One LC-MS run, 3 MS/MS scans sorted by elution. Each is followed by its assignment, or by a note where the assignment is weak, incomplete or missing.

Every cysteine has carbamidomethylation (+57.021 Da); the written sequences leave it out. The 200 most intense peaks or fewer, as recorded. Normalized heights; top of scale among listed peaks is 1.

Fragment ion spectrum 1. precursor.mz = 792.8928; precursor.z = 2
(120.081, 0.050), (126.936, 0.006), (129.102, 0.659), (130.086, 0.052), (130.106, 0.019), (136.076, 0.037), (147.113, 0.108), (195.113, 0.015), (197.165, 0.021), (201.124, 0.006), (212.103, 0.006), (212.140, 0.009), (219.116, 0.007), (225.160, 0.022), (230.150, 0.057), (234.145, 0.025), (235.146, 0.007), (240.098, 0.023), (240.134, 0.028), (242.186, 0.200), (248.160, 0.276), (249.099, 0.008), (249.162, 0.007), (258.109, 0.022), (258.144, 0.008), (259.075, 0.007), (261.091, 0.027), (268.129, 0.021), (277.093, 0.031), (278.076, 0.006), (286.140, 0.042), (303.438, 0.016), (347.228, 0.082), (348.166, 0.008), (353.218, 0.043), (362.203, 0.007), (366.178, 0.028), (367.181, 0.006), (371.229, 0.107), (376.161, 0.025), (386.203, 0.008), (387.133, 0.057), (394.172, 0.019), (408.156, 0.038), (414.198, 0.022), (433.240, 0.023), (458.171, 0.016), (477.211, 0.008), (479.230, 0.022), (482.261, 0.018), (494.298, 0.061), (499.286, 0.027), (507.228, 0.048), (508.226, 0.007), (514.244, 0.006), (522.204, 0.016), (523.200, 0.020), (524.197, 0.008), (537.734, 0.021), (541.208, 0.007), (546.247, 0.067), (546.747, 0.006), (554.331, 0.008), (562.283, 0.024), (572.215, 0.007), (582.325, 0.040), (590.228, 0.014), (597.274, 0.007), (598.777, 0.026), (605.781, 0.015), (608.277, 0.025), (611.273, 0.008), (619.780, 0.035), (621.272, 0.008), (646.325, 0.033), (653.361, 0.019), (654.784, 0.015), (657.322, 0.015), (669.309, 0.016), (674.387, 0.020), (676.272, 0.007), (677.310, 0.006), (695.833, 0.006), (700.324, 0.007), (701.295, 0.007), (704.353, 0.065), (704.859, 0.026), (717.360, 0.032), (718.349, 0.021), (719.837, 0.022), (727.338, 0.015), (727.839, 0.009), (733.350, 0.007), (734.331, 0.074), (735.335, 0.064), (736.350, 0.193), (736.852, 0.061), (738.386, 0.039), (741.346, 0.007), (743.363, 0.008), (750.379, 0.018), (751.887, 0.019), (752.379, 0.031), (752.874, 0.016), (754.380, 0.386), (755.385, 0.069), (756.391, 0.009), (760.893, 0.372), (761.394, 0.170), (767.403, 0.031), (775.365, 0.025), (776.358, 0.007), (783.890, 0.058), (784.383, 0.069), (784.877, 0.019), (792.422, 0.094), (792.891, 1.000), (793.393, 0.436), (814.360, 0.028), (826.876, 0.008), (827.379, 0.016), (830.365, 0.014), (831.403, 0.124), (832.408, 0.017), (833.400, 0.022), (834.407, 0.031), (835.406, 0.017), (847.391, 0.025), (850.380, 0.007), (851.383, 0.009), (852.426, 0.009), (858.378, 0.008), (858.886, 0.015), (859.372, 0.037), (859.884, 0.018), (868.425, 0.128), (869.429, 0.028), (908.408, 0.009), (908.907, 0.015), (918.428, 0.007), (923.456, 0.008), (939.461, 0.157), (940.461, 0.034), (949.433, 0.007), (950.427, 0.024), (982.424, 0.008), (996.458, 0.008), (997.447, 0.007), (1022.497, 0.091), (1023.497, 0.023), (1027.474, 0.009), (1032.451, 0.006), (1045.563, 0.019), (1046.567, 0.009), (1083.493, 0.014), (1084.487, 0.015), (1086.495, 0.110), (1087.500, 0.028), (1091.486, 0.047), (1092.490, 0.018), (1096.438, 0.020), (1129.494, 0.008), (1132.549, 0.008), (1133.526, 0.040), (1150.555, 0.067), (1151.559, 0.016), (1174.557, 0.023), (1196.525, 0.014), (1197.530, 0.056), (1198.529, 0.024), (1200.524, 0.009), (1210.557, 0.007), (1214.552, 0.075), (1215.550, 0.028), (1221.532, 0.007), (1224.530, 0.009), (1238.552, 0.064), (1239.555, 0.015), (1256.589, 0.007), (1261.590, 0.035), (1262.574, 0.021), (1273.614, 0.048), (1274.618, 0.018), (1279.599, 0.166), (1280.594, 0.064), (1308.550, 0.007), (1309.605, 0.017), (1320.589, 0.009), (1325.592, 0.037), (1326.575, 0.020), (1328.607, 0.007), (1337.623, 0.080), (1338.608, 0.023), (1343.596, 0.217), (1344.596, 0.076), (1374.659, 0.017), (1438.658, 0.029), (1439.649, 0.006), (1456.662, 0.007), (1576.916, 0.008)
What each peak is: 120.081 imm F, 129.102 y1-H2O, 130.086 y1-NH3, 130.106 y1-H2O iso1, 147.113 y1, 201.124 int. VT, 212.103 int. NP, 225.160 b2-NH3, 230.150 y2-H2O, 240.098 int. EQ-H2O, 240.134 int. KE-H2O, 242.186 b2, 248.160 y2, 249.162 y2 iso1, 258.109 int. EQ, 258.144 int. KE, 261.091 int. PM(+31.99), 347.228 y3, 353.218 b3-H2O, 371.229 b3, 386.203 int. KEQ, 408.156 int. PM(+31.99)F, 482.261 b4-NH3, 494.298 y4, 499.286 b4, 507.228 int. PM(+31.99)FV, 508.226 int. PM(+31.99)FV iso1, 522.204 int. NPM(+31.99)F, 537.734 b9-NH3++, 546.247 b9++, 546.747 b9++ iso1, 582.325 b5-CH4SO, 598.777 y10-H2O++, 608.277 int. PM(+31.99)FVT, 611.273 b10-NH3++, 619.780 b10++, 646.325 b5, 653.361 b6-CH4SO, 657.322 y5, 669.309 b11++, 704.353 y12-CH4SO++, 704.859 y12-CH4SO++ iso1, 717.360 b6, 719.837 b12++, 727.338 y12-H2O++, 727.839 y12-H2O++ iso1, 736.350 y12++, 736.852 y12++ iso1, 754.380 y6, 755.385 y6 iso1, 756.391 y6 iso2, 760.893 parent-CH4SO++, 761.394 parent-CH4SO++ iso1, 767.403 b7-CH4SO, 783.890 parent-H2O++, 784.383 parent-NH3++, 792.891 parent++, 793.393 parent++ iso1, 831.403 b7, 832.408 b7 iso1, 868.425 y7, 869.429 y7 iso1, 939.461 y8, 940.461 y8 iso1, 1022.497 y9-CH4SO, 1023.497 y9-CH4SO iso1, 1086.495 y9, 1087.500 y9 iso1, 1091.486 b9, 1092.490 b9 iso1, 1150.555 y10-CH4SO, 1151.559 y10-CH4SO iso1, 1174.557 b10-CH4SO, 1197.530 y10-NH3, 1198.529 y10-NH3 iso1, 1210.557 a10, 1214.552 y10, 1215.550 y10 iso1, 1221.532 b10-NH3, 1238.552 b10, 1239.555 b10 iso1, 1279.599 y11-CH4SO, 1280.594 y11-CH4SO iso1, 1320.589 b11-NH3, 1325.592 y11-H2O, 1326.575 y11-NH3, 1337.623 b11, 1343.596 y11, 1344.596 y11 iso1, 1438.658 b12
Call: LKEQM(+15.99)ANPM(+31.99)FVTK (high)
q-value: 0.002; Order not fixed by the main ion series: none

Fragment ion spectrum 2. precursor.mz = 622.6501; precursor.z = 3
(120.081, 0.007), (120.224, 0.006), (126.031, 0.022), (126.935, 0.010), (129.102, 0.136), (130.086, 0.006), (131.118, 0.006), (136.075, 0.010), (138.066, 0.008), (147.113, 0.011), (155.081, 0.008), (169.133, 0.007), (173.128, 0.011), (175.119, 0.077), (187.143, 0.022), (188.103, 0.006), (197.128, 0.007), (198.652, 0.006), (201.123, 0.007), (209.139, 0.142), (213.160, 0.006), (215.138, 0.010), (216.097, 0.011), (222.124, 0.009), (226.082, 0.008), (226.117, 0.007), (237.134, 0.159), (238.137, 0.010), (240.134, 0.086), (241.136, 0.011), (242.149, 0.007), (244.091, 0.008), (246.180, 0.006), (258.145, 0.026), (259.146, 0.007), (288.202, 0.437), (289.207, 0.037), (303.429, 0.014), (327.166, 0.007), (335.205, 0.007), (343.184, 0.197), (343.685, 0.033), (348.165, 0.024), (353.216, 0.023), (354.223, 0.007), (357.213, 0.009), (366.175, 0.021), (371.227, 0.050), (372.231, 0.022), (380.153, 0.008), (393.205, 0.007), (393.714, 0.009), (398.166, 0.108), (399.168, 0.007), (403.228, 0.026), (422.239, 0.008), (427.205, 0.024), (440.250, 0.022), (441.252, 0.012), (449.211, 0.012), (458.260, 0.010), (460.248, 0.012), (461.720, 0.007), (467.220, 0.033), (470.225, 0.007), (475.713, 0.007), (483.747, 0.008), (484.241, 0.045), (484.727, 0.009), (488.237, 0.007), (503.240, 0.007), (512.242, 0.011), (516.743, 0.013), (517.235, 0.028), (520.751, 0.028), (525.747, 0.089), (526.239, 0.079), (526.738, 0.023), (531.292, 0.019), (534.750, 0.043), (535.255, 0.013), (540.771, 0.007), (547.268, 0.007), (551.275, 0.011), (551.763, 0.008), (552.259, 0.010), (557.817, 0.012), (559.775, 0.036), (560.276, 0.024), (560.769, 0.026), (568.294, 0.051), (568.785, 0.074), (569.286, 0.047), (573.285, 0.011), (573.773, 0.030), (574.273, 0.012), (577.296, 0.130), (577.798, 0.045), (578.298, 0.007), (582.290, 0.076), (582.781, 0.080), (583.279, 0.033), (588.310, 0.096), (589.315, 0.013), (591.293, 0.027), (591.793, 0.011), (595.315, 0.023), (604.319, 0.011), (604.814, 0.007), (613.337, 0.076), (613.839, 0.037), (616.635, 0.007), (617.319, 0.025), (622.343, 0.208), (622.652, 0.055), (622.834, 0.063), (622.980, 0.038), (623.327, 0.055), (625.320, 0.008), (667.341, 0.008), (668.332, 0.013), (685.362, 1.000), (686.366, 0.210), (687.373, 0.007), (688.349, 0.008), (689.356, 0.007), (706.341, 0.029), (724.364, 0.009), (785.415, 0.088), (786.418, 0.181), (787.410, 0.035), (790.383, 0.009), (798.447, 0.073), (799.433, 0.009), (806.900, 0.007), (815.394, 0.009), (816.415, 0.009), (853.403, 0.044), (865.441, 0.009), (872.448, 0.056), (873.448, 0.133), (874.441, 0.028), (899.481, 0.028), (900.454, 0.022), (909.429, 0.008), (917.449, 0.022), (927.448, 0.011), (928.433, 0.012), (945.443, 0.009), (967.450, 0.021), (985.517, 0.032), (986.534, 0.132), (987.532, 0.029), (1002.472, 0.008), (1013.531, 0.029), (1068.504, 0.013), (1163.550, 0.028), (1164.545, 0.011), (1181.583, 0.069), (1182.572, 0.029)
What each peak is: no ion series assigned
Call: unidentified

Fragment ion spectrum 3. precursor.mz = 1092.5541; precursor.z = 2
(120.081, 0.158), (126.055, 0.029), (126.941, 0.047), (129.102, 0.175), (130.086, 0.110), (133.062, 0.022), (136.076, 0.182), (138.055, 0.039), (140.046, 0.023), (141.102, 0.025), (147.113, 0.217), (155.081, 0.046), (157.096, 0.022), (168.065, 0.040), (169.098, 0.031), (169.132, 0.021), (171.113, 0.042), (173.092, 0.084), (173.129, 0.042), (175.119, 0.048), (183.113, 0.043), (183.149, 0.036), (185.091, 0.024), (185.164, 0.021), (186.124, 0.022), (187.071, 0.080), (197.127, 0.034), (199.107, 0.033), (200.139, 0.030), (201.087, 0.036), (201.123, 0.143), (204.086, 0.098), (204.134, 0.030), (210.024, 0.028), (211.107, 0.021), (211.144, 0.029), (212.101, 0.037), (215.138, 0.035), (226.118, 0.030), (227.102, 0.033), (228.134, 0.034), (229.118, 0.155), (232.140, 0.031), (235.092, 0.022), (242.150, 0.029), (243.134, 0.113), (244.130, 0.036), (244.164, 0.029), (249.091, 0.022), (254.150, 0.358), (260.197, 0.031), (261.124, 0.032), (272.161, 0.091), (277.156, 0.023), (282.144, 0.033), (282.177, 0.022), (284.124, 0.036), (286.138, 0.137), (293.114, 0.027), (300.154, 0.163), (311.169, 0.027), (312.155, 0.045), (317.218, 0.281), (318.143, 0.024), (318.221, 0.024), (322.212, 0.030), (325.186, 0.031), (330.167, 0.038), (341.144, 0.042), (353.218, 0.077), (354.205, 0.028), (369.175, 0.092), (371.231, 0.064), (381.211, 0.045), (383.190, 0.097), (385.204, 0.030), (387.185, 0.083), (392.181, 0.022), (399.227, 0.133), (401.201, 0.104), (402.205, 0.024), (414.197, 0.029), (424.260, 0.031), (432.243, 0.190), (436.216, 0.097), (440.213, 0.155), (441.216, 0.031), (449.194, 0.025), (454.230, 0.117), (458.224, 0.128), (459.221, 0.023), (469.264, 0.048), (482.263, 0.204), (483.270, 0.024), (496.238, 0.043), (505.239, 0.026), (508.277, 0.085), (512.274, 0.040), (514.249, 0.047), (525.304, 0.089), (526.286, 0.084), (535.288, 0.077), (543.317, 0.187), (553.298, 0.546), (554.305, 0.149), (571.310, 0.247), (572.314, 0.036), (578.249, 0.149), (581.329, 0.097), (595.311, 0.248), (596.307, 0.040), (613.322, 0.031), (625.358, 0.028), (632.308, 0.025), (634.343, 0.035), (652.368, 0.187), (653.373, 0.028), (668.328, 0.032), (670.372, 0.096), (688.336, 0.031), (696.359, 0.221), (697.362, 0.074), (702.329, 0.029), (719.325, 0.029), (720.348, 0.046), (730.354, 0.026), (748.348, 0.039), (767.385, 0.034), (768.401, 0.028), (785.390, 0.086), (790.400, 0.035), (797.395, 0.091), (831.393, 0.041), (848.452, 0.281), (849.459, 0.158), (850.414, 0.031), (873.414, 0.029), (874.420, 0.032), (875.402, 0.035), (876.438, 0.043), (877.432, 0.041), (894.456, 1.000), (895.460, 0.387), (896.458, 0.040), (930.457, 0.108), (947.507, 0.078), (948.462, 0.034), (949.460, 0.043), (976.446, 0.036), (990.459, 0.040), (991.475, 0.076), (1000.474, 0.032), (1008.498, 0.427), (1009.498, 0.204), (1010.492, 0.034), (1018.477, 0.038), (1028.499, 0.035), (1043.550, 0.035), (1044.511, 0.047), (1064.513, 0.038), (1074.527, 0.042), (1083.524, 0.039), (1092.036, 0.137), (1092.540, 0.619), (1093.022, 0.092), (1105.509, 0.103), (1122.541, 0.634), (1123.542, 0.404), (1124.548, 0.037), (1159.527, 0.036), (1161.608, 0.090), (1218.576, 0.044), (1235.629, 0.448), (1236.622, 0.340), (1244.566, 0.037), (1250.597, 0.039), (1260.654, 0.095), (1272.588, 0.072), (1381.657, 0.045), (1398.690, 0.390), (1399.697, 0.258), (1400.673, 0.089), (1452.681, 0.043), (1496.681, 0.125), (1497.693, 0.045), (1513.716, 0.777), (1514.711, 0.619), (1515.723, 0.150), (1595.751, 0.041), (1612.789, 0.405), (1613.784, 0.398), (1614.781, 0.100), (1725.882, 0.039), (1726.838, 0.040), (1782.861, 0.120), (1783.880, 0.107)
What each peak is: 129.102 y1-H2O, 130.086 y1-NH3, 136.076 imm Y, 147.113 y1, 155.081 b2-H2O, 171.113 int. GL, 173.092 b2, 173.129 int. TV-CO, 183.113 int. TV-H2O, 187.071 int. EG, 199.107 int. PT, 200.139 int. LN-CO, 201.123 int. TV, 211.107 int. VE-H2O, 212.101 int. NP, 228.134 int. LN, 229.118 int. VE, 244.164 a3, 254.150 b3-H2O, 260.197 y2, 272.161 b3, 277.156 int. YL, 282.144 int. EGL-H2O, 286.138 int. VEG, 300.154 int. EGL, 312.155 int. TVE-H2O, 317.218 y3, 318.221 y3 iso1, 330.167 int. TVE, 383.190 b4-H2O, 387.185 int. TVEG, 392.181 int. DYL, 399.227 int. VEGL, 401.201 b4, 402.205 b4 iso1, 414.197 int. NPTT, 432.243 y4, 440.213 b5-H2O, 441.216 b5-H2O iso1, 458.224 b5, 505.239 int. YLNN, 543.317 a6, 553.298 b6-H2O, 554.305 b6-H2O iso1, 571.310 b6, 572.314 b6 iso1, 578.249 int. PTTYD, 595.311 y5, 652.368 b7-H2O, 653.373 b7-H2O iso1, 670.372 b7, 696.359 y6, 697.362 y6 iso1, 748.348 y13-H2O++, 767.385 b8-H2O, 785.390 b8, 797.395 y7, 876.438 y8-H2O, 894.456 y8, 895.460 y8 iso1, 896.458 y8 iso2, 930.457 b9-H2O, 948.462 b9, 949.460 b9 iso1, 991.475 y9-NH3, 1008.498 y9, 1009.498 y9 iso1, 1043.550 b10-H2O, 1083.524 parent-NH3++, 1105.509 y10-NH3, 1122.541 y10, 1123.542 y10 iso1, 1124.548 y10 iso2, 1218.576 y11-NH3, 1235.629 y11, 1236.622 y11 iso1, 1272.588 b12-NH3, 1381.657 y12-NH3, 1398.690 y12, 1399.697 y12 iso1, 1496.681 y13-NH3, 1497.693 y13-NH3 iso1, 1513.716 y13, 1514.711 y13 iso1, 1515.723 y13 iso2, 1595.751 y14-NH3, 1612.789 y14, 1613.784 y14 iso1, 1614.781 y14 iso2, 1725.882 y15, 1782.861 y16
Call: ATVEGLVDYLNNPTTYDGLK with an M+1 precursor (very high)
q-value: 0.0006; Order not fixed by the main ion series: A1-T2

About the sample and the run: Digestion of the proteins employed trypsin. Spectra were acquired by HCD fragmentation.